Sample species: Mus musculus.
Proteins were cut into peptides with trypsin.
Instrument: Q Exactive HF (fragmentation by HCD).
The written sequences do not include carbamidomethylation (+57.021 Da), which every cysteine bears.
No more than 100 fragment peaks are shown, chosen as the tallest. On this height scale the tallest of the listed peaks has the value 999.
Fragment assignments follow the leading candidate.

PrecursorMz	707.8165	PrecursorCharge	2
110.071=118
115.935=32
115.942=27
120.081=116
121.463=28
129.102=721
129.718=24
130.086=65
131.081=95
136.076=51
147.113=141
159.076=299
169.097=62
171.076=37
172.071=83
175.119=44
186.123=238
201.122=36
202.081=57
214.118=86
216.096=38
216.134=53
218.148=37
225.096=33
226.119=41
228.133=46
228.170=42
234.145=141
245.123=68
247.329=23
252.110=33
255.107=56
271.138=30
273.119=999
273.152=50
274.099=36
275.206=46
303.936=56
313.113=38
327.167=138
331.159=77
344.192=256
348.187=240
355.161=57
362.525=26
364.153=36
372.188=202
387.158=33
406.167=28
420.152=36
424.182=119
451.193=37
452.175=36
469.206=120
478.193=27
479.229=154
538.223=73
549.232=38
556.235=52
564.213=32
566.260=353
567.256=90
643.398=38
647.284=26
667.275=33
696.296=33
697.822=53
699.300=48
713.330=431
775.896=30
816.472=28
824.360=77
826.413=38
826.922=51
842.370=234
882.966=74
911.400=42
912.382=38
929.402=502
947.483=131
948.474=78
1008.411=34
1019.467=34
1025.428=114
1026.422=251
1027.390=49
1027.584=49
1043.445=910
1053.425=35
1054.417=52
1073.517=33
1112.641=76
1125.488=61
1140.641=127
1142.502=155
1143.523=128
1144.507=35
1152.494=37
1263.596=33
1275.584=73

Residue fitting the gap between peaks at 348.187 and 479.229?
Gap of 131.042 observed, consistent with residue mass 131.040 for methionine (M).

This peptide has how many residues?
The peptide has 13 residues.

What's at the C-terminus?
K = lysine.

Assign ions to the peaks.
120.08 (F immonium), 129.10 (y_1-H2O), 130.09 (y_1-NH3), 131.08 (a_2), 147.11 (y_1), 159.08 (b_2), 172.07 (int. GN), 186.12 (int. NV-CO), 202.08 (int. NS), 214.12 (int. NV), 216.13 (y_2-H2O), 234.15 (y_2), 245.12 (a_3), 255.11 (b_3-H2O), 271.14 (int. GNV), 273.12 (b_3), 331.16 (y_3-NH3), 344.19 (a_4), 348.19 (y_3), 355.16 (b_4-NH3), 364.15 (int. SEF), 372.19 (b_4), 420.15 (int. SMNS), 469.21 (b_5-NH3), 478.19 (int. NSEF), 479.23 (y_4), 549.23 (y_5-NH3), 556.24 (b_6-NH3), 566.26 (y_5), 696.30 (y_6-NH3), 699.30 (parent-NH3(2+)), 713.33 (y_6), 824.36 (y_7-H2O), 842.37 (y_7), 911.40 (y_8-H2O), 912.38 (y_8-NH3), 929.40 (y_8), 1025.43 (y_9-H2O), 1026.42 (y_9-NH3), 1043.45 (y_9), 1125.49 (y_10-NH3)

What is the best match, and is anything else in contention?
1. TGNVNSEFSMNSK (prob. 99%)